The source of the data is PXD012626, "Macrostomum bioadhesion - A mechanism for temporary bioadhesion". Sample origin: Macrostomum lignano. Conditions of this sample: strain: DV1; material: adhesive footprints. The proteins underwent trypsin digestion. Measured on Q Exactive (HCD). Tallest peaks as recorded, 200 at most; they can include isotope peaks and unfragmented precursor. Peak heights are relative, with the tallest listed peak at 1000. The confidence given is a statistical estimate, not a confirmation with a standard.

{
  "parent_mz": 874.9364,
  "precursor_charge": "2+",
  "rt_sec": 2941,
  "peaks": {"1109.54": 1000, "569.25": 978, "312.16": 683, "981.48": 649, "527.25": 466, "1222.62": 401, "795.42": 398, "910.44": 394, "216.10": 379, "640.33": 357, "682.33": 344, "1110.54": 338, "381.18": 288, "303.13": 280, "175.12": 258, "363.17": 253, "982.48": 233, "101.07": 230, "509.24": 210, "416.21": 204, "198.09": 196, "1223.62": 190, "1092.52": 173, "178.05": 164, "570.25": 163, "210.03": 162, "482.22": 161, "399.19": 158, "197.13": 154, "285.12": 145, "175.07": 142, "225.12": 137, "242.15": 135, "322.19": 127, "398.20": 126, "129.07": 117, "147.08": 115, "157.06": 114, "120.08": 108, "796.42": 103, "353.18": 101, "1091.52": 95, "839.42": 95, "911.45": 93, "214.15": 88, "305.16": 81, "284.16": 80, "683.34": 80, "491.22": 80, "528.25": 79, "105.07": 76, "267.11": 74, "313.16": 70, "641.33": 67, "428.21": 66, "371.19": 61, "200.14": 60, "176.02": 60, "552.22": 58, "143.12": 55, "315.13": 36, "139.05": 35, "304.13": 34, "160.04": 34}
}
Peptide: [Gln->pyro-Glu]-QISSQIQADLISC[Carbamidomethyl]FR, 99%
PTMs: cyclisation to pyroglutamate on the N-terminus and carbamidomethylation on C13; Chemical formula: C75H121N21O25S; Calculated monoisotopic mass: 1747.8563 Da; Mass error: +1.1 ppm; Matched intensity: 89%; Cleavages seen: 13 of 14; Order taken from the database: Q1-I2
Peak assignments:
ion	m/z
y1	175.12
y2	322.19
y3	482.22
y4	569.25
y5	682.33
y6	795.42
y7	910.44
y8	981.48
y9	1109.54
y10	1222.62
b2	225.12
b3	312.16
b4	399.19
b5	527.25
b6	640.33
b8	839.42
y2-NH3	305.16
y4-NH3	552.22
y9-H2O	1091.52
y9-NH3	1092.52
b4-H2O	381.18
b5-H2O	509.24
a2	197.13
a3	284.16
a4	371.19
int SS-CO	147.08
int SS-H2O	157.06
int SS	175.07
int SQ-H2O	198.09
int QI-CO	214.15
int SQ	216.10
int QI	242.15
int SSQ-H2O	285.12
int SSQ	303.13
int QAD	315.13
int ISSQ	416.21
int IQAD	428.21
Q immonium	101.07
F immonium	120.08
int SSQ isotope	304.13
b3 isotope	313.16
b5 isotope	528.25
y4 isotope	570.25
b6 isotope	641.33
y5 isotope	683.34
y6 isotope	796.42
y7 isotope	911.45
y8 isotope	982.48
y9 isotope	1110.54
y10 isotope	1223.62